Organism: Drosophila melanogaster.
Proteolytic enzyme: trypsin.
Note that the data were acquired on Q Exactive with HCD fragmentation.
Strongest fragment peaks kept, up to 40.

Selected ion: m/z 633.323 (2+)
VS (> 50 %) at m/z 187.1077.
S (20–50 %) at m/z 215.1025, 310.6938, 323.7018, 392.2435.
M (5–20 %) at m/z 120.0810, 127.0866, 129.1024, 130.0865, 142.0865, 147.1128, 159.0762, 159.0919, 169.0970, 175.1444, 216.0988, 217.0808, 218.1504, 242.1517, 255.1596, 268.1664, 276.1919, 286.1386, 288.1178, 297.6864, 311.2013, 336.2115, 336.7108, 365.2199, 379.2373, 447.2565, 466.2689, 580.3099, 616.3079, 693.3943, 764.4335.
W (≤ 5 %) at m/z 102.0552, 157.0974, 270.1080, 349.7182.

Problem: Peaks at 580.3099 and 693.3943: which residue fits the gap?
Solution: A difference of 113.0844 is observed; it matches leucine or isoleucine (L/I), residue mass 113.0841.

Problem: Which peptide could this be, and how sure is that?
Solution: DVASEALNTFAK
Reliability: very strong, 99%

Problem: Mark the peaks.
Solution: 147.11 y1, 218.15 y2, 365.22 y3, 466.27 y4, 580.31 y5, 693.39 y6, 764.43 y7, 215.10 b2, 286.14 b3, 129.10 y1-H2O, 130.09 y1-NH3, 187.11 a2, 159.08 int(AS), 216.10 int(NT), 217.08 int(SE), 270.11 int(ASE-H2O), 288.12 int(ASE), 102.06 immonium E, 120.08 immonium F